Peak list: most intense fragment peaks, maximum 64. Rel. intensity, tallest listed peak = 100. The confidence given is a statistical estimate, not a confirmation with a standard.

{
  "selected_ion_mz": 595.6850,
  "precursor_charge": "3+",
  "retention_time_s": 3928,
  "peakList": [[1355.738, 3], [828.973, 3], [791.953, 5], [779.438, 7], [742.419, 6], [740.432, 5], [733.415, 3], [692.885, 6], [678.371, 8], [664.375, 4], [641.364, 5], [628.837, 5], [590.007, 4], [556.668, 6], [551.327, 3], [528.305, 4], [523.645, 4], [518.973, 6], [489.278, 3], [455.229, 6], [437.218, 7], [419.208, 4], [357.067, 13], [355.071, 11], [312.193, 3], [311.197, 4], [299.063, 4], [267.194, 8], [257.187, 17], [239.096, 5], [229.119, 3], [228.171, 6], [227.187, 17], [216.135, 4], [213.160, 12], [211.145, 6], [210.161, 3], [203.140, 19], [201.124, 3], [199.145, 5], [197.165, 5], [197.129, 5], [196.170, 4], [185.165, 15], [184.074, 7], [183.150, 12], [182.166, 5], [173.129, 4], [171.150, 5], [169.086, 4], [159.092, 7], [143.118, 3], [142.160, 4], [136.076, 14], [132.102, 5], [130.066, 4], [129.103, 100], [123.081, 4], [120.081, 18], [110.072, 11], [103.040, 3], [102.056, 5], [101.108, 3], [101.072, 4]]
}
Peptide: KVIADNVKDWSKVVLA - secure
Mods: none
Calculated monoisotopic mass: 1784.0196 Da
Explained intensity: 21%
Backbone bonds with an ion: 8 of 15
Protein: Triosephosphate isomerase (Tpi1, P17751)
Neutral mass: 1784.033 Da
Ion assignments: 101.108 is a1+; 159.092 is imm. W; 203.140 is y2+; 210.161 is b2-H2O+; 211.145 is b2-NH3+; 228.171 is b2+; 590.007 is p-NH3+++; 628.837 is b11++; 641.364 is b6+; 678.371 is y12-H2O++; 692.885 is b12++; 733.415 is b13-H2O++; 740.432 is b7+; 742.419 is b13++; 779.438 is y14++; 791.953 is b14++; 828.973 is y15++; 1355.738 is y12-H2O+

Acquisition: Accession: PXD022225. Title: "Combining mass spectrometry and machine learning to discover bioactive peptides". The sample is from Mus musculus. Take into account that no protease digestion was applied to these peptides. Precursor fragmentation: HCD.